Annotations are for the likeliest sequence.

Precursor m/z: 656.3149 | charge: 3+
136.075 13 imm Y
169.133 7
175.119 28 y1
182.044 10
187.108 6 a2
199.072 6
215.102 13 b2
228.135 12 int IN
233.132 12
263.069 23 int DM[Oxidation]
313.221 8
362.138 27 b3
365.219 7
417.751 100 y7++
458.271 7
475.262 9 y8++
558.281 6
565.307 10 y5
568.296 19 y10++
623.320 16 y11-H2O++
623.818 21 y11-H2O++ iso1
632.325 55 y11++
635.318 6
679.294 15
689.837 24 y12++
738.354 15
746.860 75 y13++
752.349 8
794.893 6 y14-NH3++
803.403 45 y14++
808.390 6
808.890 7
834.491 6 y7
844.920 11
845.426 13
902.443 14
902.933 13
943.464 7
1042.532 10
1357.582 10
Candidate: VDM[Oxidation]INDQGEDIRGAYVR (prob. 99%)
Modifications: oxidation on M3
Chemical formula: C81H131N25O30S
Theoretical neutral mass: 1965.9214 Da
Mass error: +0.7 ppm
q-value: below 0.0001
Order not shown by the fragments: V1-D2, G8-E9, I11-R12, G13-V16

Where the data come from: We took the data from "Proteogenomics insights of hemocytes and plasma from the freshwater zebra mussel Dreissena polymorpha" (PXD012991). Origin (species): Dreissena polymorpha. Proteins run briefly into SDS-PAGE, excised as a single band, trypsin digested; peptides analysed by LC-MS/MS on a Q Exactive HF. Enzyme used for proteolysis: trypsin.